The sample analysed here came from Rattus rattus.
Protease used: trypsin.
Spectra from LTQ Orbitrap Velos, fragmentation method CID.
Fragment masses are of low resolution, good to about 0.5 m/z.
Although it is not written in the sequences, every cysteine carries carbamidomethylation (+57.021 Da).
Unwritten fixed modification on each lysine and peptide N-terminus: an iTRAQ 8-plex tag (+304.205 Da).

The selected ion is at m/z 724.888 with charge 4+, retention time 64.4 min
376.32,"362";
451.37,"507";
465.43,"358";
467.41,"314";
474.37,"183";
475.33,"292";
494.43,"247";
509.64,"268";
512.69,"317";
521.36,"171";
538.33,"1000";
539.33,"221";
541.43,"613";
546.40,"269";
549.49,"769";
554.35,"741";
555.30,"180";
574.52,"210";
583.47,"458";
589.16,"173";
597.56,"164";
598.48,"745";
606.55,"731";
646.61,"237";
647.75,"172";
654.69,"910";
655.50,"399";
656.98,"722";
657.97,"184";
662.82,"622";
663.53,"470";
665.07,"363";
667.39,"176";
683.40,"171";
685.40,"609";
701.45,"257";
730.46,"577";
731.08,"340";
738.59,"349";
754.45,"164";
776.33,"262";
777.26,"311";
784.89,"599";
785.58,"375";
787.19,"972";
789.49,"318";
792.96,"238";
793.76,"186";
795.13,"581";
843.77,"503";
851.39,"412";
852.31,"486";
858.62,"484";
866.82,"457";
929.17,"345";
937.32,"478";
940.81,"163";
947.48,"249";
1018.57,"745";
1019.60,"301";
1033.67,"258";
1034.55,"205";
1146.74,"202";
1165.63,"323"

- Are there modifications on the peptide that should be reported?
  Yes. On the peptide: dioxidation on M19.

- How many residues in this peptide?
  It contains 21 residues.

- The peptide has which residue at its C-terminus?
  Lysine, i.e. K.

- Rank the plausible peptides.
  - AVANETGAFFFLINGPEIM(+31.99)SK	high, 90%

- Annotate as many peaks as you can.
  376.32: b1, 451.37: y1, 475.33: b2, 538.33: y2, 539.33: y2 isotope, 546.40: b3, 656.98: b10²⁺, 683.40: y3-H2O, 701.45: y3, 730.46: b11²⁺, 787.19: b12²⁺, 789.49: b5, 792.96: y11²⁺, 843.77: b13²⁺, 866.82: y12²⁺, 929.17: b15²⁺, 947.48: b7, 1018.57: b8, 1019.60: b8 isotope, 1165.63: b9

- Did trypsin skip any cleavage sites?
  None were missed.

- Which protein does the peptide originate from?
  Transitional endoplasmic reticulum ATPase (Vcp, P46462, Rattus norvegicus), residues 257 to 277.

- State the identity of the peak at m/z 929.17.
  mz=929.17; ion=b15²⁺; description=the first 15 residues (AVANETGAFFFLING), charge 2+